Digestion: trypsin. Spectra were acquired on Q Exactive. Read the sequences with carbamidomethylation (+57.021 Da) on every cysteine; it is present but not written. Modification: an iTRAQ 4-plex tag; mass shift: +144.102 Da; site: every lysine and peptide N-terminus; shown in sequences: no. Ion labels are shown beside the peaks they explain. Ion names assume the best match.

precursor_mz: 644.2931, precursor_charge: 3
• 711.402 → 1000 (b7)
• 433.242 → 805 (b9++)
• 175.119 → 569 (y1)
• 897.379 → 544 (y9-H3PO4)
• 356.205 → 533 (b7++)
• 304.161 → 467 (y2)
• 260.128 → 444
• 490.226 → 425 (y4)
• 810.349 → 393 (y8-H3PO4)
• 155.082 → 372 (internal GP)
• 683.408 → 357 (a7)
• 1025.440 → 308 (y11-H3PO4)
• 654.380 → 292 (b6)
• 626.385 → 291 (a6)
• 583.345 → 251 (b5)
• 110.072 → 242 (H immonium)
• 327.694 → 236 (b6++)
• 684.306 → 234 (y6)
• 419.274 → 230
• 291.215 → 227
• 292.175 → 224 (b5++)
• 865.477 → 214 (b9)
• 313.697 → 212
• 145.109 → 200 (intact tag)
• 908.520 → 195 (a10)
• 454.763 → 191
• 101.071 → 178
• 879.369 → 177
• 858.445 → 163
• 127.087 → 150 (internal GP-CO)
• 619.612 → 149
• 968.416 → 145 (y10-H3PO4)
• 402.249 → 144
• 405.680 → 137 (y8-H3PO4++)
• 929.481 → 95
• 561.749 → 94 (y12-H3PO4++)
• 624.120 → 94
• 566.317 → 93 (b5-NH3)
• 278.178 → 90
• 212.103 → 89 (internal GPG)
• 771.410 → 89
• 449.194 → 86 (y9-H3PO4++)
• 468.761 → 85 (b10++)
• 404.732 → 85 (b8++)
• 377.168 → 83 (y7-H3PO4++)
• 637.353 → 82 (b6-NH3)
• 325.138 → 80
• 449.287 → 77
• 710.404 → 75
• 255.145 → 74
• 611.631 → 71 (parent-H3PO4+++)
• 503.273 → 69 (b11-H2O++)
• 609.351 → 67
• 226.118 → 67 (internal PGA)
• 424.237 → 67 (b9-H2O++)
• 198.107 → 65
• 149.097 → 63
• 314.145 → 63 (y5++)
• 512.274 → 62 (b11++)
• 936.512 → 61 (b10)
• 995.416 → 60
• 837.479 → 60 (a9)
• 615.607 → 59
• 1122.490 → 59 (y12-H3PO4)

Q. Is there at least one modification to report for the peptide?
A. Yes. To report: phosphorylation on S13.

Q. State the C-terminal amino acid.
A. R = arginine.

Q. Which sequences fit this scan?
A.
- RGPGAAGPGASGS(+79.97)GHGEER | firm